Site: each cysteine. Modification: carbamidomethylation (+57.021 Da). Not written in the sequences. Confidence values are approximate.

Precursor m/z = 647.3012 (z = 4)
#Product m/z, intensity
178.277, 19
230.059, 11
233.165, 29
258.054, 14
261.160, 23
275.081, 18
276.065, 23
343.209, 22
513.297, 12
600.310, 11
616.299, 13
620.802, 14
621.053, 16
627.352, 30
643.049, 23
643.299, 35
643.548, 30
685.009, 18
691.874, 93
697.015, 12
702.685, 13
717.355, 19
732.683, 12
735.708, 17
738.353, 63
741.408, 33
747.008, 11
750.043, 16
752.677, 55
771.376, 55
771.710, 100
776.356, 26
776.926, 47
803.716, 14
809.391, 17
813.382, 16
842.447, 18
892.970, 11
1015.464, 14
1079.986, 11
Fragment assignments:
258.054: b2-NH3
275.081: b2
276.065: int. CD
343.209: y3
513.297: y9^2
600.310: y5
627.352: y11^2
643.049: parent-NH3^4
643.299: parent-NH3^4+i
643.548: parent-NH3^4+2i
685.009: y18^3
691.874: y12^2
738.353: y19^3
741.408: y13^2
771.376: y20^3
771.710: y20^3+i
776.926: y14^2
809.391: y21^3
Candidate sequences:
1. CNVCDHTM[Oxidation]AVEIDRGVIQEPAR	moderate
2. CNVCDH[Oxidation]TMAVEIDRGVIQEPAR	very weak
Protein: DNA replication licensing factor MCM4 (MCM4, P30665)
Position in protein: 349-370
Neutral mass: 2585.176 Da

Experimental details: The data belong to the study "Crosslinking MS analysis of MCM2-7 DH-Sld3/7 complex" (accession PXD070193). The sample comes from Saccharomyces cerevisiae. Conditions of this sample: run type: fraction series; material: purified MCM2-7 double hexamer-Sld3/Sld7 protein complex; treatment: BS3 crosslinking; dose: 5 mM BS3; extract: tryptic peptides, size exclusion enriched crosslinked peptides; fraction: SEC fraction 8. The peptides result from digestion with trypsin. The instrument was Orbitrap Fusion Lumos.